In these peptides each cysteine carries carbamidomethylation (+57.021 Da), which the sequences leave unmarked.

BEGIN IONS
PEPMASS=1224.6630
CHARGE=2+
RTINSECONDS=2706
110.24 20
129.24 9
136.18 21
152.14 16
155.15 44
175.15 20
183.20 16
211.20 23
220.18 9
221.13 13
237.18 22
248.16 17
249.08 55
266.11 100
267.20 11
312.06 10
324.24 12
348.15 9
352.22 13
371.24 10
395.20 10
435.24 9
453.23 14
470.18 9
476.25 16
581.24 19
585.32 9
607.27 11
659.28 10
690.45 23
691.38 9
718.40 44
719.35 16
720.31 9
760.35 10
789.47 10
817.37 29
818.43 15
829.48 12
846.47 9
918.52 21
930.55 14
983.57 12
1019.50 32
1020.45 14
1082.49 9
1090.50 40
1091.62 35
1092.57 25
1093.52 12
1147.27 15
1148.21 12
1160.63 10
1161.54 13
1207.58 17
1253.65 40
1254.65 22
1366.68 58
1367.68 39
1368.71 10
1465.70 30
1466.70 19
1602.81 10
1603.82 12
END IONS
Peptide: HQPLLEQHVLYATGTTGNLISR (fairly confident)
Modifications: none
Molecular formula: C108H174N32O33
Theoretical neutral mass: 2447.2921 Da
Source protein: Methylglyoxal synthase (mgsA, P0A732)
Residues: 33-54
Labelled peaks:
| m/z | ion |
|---|---|
| 136.18 | Y immonium |
| 175.15 | y1 |
| 248.16 | b2-H2O |
| 249.08 | b2-NH3 |
| 266.11 | b2 |
| 476.25 | b4 |
| 585.32 | y5-NH3 |
| 659.28 | y6 |
| 690.45 | a6 |
| 718.40 | b6 |
| 719.35 | b6 M+1 |
| 760.35 | y7 |
| 829.48 | b7-NH3 |
| 846.47 | b7 |
| 918.52 | y9 |
| 930.55 | y17++ |
| 983.57 | b8 |
| 1019.50 | y10 |
| 1020.45 | y10 M+1 |
| 1082.49 | b9 |
| 1090.50 | y11 |
| 1147.27 | y21-H2O++ |
| 1253.65 | y12 |
| 1254.65 | y12 M+1 |
| 1366.68 | y13 |
| 1367.68 | y13 M+1 |
| 1465.70 | y14 |
| 1466.70 | y14 M+1 |
| 1602.81 | y15 |

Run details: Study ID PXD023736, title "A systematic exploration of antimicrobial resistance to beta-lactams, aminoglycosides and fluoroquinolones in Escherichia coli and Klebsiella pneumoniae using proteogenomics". The sample was obtained from Escherichia coli. Sample details: material: cell pellet; medium: Mueller-Hinton II broth; time: overnight culture. Enzymatic digestion was performed using trypsin. Instrument: Orbitrap Fusion Lumos, HCD. Fragment tolerance: 0.5 m/z.